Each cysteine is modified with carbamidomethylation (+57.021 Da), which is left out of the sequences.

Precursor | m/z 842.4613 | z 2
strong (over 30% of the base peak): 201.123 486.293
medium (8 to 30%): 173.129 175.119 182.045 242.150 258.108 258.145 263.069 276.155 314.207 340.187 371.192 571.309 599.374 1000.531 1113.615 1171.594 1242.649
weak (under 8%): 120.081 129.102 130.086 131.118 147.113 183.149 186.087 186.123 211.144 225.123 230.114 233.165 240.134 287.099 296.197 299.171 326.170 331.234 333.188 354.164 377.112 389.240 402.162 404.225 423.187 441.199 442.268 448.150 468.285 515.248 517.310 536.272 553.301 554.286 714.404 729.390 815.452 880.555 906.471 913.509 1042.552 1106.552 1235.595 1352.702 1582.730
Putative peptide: SILQEIGQTDIPIEK [almost certain]
Calculated mass: 1682.9091 Da
Intensity explained: 72%
Backbone bonds with an ion: 12 of 14
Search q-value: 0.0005
Precursor neutral mass: 1682.908 Da
Specificity: one end was not made by the enzyme
Peak identities:
| m/z | ion |
|---|---|
| 147.113 | y1 |
| 276.155 | y2 |
| 389.240 | y3 |
| 486.293 | y4 |
| 599.374 | y5 |
| 714.404 | y6 |
| 815.452 | y7 |
| 1000.531 | y9 |
| 1113.615 | y10 |
| 1242.649 | y11 |
| 201.123 | b2 |
| 314.207 | b3 |
| 442.268 | b4 |
| 571.309 | b5 |
| 129.102 | y1-H2O |
| 130.086 | y1-NH3 |
| 258.145 | y2-H2O |
| 468.285 | y4-H2O |
| 1352.702 | y12-H2O |
| 296.197 | b3-H2O |
| 553.301 | b5-H2O |
| 554.286 | b5-NH3 |
| 173.129 | a2 |
| 183.149 | internal IP-CO |
| 186.087 | internal GQ |
| 211.144 | internal IP |
| 230.114 | internal QT |
| 242.150 | internal LQ |
| 258.108 | internal QE |
| 299.171 | internal IGQ |
| 326.170 | internal DIP |
| 340.187 | internal PIE |
| 371.192 | internal LQE |
| 402.162 | internal GQTD |

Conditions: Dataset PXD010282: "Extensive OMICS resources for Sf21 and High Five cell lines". The study covers Spodoptera frugiperda and Trichoplusia ni. Conditions of this sample: strain: Sf21; material: cells; extract: tryptic peptides, high pH reversed-phase prefractionated; method: MaxQuant Andromeda peak list, HCD FTMS. enzyme=trypsin. The software merged each recognised isotope cluster into one peak at charge 1.